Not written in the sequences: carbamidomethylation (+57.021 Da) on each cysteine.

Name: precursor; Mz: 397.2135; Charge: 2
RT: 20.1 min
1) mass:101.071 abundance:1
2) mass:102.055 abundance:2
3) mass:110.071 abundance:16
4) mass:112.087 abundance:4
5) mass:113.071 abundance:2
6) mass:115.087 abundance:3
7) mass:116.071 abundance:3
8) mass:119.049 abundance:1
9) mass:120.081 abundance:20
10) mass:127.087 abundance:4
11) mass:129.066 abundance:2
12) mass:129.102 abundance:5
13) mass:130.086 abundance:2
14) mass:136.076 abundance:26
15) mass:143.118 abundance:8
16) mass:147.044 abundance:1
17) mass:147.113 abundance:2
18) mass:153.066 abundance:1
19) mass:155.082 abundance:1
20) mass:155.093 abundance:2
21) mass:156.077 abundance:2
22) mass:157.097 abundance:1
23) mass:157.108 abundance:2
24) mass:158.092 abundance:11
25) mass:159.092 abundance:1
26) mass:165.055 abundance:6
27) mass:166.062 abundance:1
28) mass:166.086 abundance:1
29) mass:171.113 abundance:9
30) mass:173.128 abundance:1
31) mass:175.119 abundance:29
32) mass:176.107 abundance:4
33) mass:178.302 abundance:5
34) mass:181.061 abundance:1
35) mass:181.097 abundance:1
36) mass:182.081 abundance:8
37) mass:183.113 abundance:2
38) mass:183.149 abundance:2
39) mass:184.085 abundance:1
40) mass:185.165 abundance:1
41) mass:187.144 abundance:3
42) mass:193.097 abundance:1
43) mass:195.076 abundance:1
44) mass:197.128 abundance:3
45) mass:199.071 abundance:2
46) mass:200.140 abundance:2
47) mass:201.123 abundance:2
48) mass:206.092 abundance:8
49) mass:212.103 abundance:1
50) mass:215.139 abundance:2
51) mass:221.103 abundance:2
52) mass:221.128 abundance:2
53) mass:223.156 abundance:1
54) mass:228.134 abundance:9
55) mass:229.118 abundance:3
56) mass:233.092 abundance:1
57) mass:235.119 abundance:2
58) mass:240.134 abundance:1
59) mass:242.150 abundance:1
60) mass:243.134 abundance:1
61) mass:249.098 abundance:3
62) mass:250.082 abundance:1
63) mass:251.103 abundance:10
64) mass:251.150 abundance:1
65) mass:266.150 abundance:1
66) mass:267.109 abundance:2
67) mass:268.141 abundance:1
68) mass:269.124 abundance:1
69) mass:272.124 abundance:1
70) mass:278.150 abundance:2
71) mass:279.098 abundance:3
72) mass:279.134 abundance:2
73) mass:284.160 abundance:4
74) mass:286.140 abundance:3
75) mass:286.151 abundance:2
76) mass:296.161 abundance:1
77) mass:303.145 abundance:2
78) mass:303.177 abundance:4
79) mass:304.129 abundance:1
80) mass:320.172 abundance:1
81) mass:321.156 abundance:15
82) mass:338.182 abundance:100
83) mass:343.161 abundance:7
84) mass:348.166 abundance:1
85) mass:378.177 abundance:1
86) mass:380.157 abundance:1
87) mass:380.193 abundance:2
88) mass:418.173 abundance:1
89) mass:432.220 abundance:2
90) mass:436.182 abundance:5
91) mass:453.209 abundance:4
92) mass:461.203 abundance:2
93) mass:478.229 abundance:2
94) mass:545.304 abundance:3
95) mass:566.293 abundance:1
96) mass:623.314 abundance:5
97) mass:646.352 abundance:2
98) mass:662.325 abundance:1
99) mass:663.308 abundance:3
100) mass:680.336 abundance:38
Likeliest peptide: IGGLDYR
Chance of being right: 0.99
Chemical formula: C35H56N10O11 | Calculated mass: 792.4130 Da | Share of listed intensity explained: 62% | Backbone bonds with an ion: 6 of 6 | Organism: Scylla paramamosain | Order not fixed by the main ion series: none
Fragment assignments:
y2	338.182
y6	680.336
y1	175.119
immonium Y	136.076
y2-NH3	321.156
y1-NH3	158.092
internal-DY-CO	251.103
b2	171.113
b3	228.134
a2	143.118
internal-GGLD	343.161
y5	623.314
y3-NH3	436.182
y3	453.209
immonium R-NH3	112.087
internal-LD	229.118
internal-GLD	286.140
y6-NH3	663.308
internal-DY	279.098
internal-LD-CO	201.123
y1-H2O	157.108
a3	200.140
y2-H2O	320.172
y6-H2O	662.325
y4	566.293

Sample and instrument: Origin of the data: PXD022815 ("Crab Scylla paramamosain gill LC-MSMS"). Organism: Scylla paramamosain. Enzymatic digestion was performed using trypsin. MS2 spectra: HCD, acquired on Orbitrap Fusion Lumos.